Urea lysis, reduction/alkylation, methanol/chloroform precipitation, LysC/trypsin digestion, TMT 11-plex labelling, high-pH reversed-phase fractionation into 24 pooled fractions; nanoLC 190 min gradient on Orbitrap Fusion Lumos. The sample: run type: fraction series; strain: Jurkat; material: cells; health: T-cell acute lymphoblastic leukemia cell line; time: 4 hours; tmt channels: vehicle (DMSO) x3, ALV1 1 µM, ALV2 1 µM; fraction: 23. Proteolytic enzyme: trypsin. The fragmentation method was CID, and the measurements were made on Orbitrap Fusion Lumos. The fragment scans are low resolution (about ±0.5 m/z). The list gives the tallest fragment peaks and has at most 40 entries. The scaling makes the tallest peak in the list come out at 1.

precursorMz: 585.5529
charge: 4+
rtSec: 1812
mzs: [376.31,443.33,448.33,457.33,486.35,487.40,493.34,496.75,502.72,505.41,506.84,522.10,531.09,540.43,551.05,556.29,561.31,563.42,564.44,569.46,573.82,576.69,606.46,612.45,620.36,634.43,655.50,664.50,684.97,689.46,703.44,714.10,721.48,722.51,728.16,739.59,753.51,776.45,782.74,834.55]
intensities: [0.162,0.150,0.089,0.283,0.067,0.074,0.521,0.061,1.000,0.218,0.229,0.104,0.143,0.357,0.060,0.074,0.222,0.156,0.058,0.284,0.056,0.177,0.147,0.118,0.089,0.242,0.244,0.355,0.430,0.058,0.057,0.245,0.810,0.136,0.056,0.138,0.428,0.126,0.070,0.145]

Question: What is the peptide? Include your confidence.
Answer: [+229.1629]-SEDQSHVVQEHLSEEK[+229.1629]
P(correct): 99%

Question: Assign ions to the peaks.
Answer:
y1	376.31
y2	505.41
y3	634.43
y4	721.48
y5	834.55
y6^2	486.35
y9^2	664.50
y10^2	714.10
y11^2	782.74
b3	561.31
b4	689.46
b5	776.45
b6^2	457.33
b7^2	506.84
b8^2	556.29
b9^2	620.36
b10^2	684.97
b11^2	753.51
b11^3	502.72
b12^3	540.43
y2-H2O	487.40
y4-H2O	703.44
y9-H2O^2 or b15^3	655.50
y4 M+1	722.51

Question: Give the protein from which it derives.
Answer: Zinc finger protein 518A (ZNF518A, Q6AHZ1), residues 358 to 373.